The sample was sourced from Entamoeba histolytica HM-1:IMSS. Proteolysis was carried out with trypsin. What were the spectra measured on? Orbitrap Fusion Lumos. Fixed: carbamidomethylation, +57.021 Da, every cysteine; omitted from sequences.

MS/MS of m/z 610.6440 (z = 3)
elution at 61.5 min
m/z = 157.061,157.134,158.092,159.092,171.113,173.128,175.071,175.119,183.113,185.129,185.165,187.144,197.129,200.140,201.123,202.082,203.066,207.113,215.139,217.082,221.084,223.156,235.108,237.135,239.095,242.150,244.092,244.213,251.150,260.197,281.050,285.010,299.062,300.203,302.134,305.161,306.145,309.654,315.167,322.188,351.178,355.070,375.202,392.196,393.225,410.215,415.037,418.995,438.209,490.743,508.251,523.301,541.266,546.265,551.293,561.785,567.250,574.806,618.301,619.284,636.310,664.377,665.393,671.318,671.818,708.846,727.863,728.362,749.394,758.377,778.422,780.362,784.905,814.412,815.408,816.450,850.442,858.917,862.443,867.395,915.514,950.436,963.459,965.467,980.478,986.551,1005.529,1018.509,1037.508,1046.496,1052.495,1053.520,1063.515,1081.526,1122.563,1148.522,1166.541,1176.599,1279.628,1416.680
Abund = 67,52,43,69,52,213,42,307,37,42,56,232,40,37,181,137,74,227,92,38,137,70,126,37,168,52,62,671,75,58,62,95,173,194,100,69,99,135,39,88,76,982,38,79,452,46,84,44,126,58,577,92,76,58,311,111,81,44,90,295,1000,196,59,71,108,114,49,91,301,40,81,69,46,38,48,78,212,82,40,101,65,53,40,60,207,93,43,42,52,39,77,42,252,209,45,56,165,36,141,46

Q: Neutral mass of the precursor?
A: With 1.00728 as the proton mass, (m/z − 1.00728) × 3 = 1828.910 Da.

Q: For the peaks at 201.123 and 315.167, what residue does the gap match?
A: A gap of 114.044 fits asparagine (N), residue mass 114.043.

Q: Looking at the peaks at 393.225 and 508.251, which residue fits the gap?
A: Subtraction gives 115.026, which matches the residue mass of aspartate (D) (115.027).

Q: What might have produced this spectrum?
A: LSNVHINSDTLQDAFR (high, 99%)

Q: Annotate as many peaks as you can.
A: {"158.092": "y(1)-NH3", "173.128": "a(2)", "175.071": "internal SD-CO", "175.119": "y(1)", "183.113": "b(2)-H2O", "187.144": "internal TL-CO", "197.129": "internal TL-H2O", "201.123": "b(2)", "202.082": "internal SN", "203.066": "internal SD", "215.139": "internal TL", "217.082": "internal DT", "223.156": "internal HI-CO", "237.135": "internal VH", "242.150": "internal LQ", "244.092": "internal QD", "251.150": "internal HI", "305.161": "y(2)-NH3", "309.654": "y(5)-H2O 2+", "315.167": "b(3)", "322.188": "y(2)", "351.178": "internal NVH", "375.202": "y(6) 2+", "393.225": "y(3)", "438.209": "internal SNVH", "490.743": "b(9) 2+", "508.251": "y(4)", "523.301": "a(5)", "541.266": "b(10) 2+", "551.293": "b(5)", "618.301": "y(5)-H2O", "619.284": "y(5)-NH3", "636.310": "y(5)", "664.377": "b(6)", "708.846": "y(12) 2+", "749.394": "y(6)", "758.377": "y(13) 2+", "778.422": "b(7)", "815.408": "y(14) 2+", "850.442": "y(7)", "858.917": "y(15) 2+", "963.459": "b(9)-NH3", "965.467": "y(8)", "980.478": "b(9)", "1052.495": "y(9)", "1063.515": "b(10)-H2O", "1081.526": "b(10)", "1148.522": "y(10)-H2O", "1166.541": "y(10)", "1176.599": "b(11)-H2O", "1279.628": "y(11)", "1416.680": "y(12)"}

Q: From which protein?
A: Leucine rich repeat protein (EHI_042890, C4M657), residues 379 to 394.

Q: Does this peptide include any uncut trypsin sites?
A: None present.